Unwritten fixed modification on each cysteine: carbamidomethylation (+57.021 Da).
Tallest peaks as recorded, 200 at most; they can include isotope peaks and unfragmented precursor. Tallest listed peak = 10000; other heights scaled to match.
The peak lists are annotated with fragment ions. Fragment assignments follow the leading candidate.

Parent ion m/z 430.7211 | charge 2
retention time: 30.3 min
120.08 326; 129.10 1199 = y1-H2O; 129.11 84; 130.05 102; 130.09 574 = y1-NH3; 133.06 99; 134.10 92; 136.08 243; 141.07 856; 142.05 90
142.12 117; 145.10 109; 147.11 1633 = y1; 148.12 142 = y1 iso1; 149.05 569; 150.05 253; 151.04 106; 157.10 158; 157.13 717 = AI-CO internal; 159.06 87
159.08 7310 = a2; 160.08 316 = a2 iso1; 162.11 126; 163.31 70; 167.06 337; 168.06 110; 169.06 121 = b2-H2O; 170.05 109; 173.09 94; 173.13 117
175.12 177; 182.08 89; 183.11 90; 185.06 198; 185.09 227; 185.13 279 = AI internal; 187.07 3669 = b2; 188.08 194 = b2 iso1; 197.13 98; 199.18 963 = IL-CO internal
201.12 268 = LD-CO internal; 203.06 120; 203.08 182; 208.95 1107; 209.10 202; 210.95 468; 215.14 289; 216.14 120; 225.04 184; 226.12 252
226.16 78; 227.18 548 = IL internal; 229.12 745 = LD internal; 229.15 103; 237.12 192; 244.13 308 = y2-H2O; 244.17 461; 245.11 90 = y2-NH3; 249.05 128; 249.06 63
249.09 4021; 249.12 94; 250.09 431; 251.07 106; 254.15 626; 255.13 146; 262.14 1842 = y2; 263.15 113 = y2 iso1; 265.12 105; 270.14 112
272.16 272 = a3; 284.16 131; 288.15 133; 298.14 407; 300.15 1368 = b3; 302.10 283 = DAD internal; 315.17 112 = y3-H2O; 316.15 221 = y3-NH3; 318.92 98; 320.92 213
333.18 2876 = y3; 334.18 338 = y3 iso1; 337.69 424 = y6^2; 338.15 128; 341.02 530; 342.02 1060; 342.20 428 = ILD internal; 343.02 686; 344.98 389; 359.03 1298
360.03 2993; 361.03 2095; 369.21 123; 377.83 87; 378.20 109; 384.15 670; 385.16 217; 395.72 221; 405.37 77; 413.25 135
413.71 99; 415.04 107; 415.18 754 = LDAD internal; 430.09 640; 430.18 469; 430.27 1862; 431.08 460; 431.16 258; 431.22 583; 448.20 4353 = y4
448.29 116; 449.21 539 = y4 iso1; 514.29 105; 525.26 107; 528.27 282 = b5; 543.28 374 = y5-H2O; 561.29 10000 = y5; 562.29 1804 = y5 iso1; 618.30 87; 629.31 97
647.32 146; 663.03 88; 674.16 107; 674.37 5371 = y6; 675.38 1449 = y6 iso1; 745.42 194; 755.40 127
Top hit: DAILDADK
Assignment confidence: 0.99
Modifications: none
Precursor error: -1.2 ppm
Share of listed intensity explained: 62%
Cleavages seen: 6 of 7
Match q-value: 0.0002
Order not fixed by the main ion series: D1-A2

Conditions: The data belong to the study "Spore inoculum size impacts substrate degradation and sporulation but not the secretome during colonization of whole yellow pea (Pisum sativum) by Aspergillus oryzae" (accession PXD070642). The study's record names Lathyrus oleraceus and Aspergillus oryzae RIB40. The study asks how spore inoculum size affects solid-state fermentation of whole yellow pea by Aspergillus oryzae, grown for 7 days. Aqueous extracts of colonized peas from different inoculum sizes were compared by secretome proteomics, alongside enzyme assays, colonization, biomass loss and sporulation. The sample: material: aqueous extract of colonized pea; time: 7 days; medium: whole yellow pea (solid-state fermentation). The enzyme used for digestion was trypsin. The peptides were measured on Orbitrap Exploris 480.